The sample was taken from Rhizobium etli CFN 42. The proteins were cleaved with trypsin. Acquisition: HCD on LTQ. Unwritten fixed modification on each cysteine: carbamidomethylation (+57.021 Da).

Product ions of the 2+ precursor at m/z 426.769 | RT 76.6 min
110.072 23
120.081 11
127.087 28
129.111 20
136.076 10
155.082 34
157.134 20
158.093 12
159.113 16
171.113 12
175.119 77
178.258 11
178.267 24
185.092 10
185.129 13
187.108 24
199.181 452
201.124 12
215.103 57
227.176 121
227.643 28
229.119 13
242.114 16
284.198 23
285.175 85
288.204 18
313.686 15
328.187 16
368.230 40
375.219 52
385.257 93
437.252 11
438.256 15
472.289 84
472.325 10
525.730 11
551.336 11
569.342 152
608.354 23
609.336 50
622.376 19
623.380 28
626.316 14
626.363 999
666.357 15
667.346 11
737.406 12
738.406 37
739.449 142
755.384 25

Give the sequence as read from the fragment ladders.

The uncharged mass of the precursor at m/z 426.769 (2+) is 851.523 Da.

y-ion series, C-terminus onward, starting at 19.018 (water plus a proton):
y1 175.119: +156.101 = R
y2 288.204: +113.085 = L/I
y3 385.257: +97.053 = P
y4 472.289: +87.032 = S
y5 569.342: +97.053 = P
y6 626.363: +57.021 = G
y7 739.449: +113.086 = L/I
The gap from the last y ion to the whole peptide (MH+) is 113.08, which corresponds to L/I

b series, reading in from the N-terminus, initial value a proton (1.007):
b2 227.176: +226.169 = perhaps L/I + L/I
b3 284.198: +57.022 = G

The peptide LLGPSPIR is the match, with a theoretical mass of 851.523 Da. Caveat: nothing in these steps tells L from I.

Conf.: confident
Fragment annotation:
  175.119 y1
  288.204 y2
  385.257 y3
  472.289 y4
  569.342 y5
  285.175 y5(2+)
  626.363 y6
  313.686 y6(2+)
  739.449 y7
  227.176 b2
  284.198 b3
  158.093 y1-NH3
  368.230 y3-NH3
  227.643 y4-H2O(2+)
  551.336 y5-H2O
  608.354 y6-H2O
  609.336 y6-NH3
  199.181 a2
  127.087 internal GP-CO
  155.082 internal GP
  171.113 internal LG
  185.092 internal PS
  242.114 internal GPS